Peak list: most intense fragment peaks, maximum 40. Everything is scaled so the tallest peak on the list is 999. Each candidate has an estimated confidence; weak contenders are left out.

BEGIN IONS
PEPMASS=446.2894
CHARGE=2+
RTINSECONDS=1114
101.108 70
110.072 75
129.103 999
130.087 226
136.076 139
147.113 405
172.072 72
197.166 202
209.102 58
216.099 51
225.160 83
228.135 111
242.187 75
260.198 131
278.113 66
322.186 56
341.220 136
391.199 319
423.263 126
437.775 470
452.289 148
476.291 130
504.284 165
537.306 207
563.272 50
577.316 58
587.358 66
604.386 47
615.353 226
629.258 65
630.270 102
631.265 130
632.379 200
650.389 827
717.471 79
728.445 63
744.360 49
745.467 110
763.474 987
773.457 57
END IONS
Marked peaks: 101.108 a1 | 129.103 y1-H2O | 130.087 y1-NH3 | 136.076 imm(Y) | 147.113 y1 | 225.160 b2-NH3 | 228.135 LN internal | 242.187 b2 | 260.198 y2 | 278.113 NY internal | 341.220 LLN internal | 391.199 LNY internal | 423.263 y3 | 437.775 prec-NH3^2+ | 452.289 b4-NH3 | 504.284 LLNY internal | 537.306 y4 | 604.386 a5 | 615.353 b5-NH3 | 632.379 b5 | 650.389 y5 | 717.471 a6 | 745.467 b6 | 763.474 y6
Peptide call: KLLNYLK - 99%
Modified residues: none | Molecular formula: C43H74N10O10 | Calculated monoisotopic mass: 890.5589 Da | Error: +5.9 ppm | Matched intensity: 83% | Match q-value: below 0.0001 | Protein match: Small ribosomal subunit protein uS15 (rpsO, Q72ER5) | Location: 65-71 | Species: Nitratidesulfovibrio vulgaris | Precursor neutral mass: 890.564 Da

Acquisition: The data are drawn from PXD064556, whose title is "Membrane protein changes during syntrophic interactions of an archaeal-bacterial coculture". Organisms in this study: Nitratidesulfovibrio vulgaris str. Hildenborough and Methanococcus maripaludis S2. Sample conditions: material: whole cells; medium: CCMA medium, anaerobic, 37 °C; time: stationary phase. Proteolysis: trypsin. The peptide ions were fragmented by HCD; the mass spectrometer was Orbitrap Exploris 480.